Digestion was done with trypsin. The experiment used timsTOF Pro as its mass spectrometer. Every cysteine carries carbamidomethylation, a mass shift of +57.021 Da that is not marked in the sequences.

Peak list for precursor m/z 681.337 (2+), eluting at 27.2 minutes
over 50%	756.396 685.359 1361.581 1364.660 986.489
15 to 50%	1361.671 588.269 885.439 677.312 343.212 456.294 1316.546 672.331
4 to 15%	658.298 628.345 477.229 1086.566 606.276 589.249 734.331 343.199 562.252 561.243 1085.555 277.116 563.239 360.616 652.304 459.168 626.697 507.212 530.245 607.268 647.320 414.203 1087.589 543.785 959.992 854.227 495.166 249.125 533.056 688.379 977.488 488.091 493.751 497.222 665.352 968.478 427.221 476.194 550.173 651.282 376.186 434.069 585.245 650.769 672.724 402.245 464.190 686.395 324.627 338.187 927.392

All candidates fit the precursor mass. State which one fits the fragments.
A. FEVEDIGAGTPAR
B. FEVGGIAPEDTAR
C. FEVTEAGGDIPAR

C, i.e. FEVTEAGGDIPAR. Match counts for b and y ions: 6 for A, 5 for B and 15 for C.

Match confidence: 99%
Explained peaks:
  249.125 a2
  277.116 b2
  343.212 y3
  376.186 b3
  456.294 y4
  477.229 b4
  493.751 y10^2
  588.269 b5-18
  606.276 b5
  628.345 y6
  672.331 prec-18^2
  677.312 b6
  685.359 y7
  734.331 b7
  756.396 y8
  885.439 y9
  968.478 y10-18
  986.489 y10
  1085.555 y11
  1086.566 y11+i
  1361.671 prec